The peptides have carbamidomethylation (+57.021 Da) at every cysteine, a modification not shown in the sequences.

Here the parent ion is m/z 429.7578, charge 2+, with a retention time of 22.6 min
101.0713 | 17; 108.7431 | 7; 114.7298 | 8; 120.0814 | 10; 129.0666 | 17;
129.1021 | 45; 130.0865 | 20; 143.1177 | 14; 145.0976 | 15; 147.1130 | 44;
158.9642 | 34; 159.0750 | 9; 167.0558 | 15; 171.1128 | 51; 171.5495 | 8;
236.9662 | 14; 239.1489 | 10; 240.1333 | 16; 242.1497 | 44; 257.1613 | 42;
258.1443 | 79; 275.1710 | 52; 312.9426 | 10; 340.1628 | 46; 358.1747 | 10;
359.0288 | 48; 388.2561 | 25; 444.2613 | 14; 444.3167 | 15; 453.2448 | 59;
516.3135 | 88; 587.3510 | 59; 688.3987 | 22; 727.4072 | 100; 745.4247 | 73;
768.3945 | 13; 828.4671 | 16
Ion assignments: 101.0713 [immonium Q]; 129.0666 [int. AG]; 129.1021 [y1-H2O]; 130.0865 [y1-NH3]; 143.1177 [a2]; 147.1130 [y1]; 159.0750 [int. GT]; 171.1128 [b2]; 242.1497 [int. LQ]; 257.1613 [y2-H2O]; 258.1443 [y2-NH3]; 275.1710 [y2]; 388.2561 [y3]; 453.2448 [b6-H2O]; 516.3135 [y5]; 587.3510 [y6]; 688.3987 [y7]; 727.4072 [y8-H2O]; 745.4247 [y8]
Peptide: IGTAGALQK - 99%
PTMs: none | Theoretical neutral mass: 857.4971 Da | Precursor mass error: +4.6 ppm | Cleavages seen: 7 of 8 | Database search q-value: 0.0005 | Measured neutral mass: 857.501 Da | Stretches of unproven order: G5-A6

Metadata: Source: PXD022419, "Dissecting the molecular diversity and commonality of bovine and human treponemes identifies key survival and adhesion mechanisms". Sample conditions: material: cell pellet. Proteolysis was carried out with trypsin. Instrument: Q Exactive.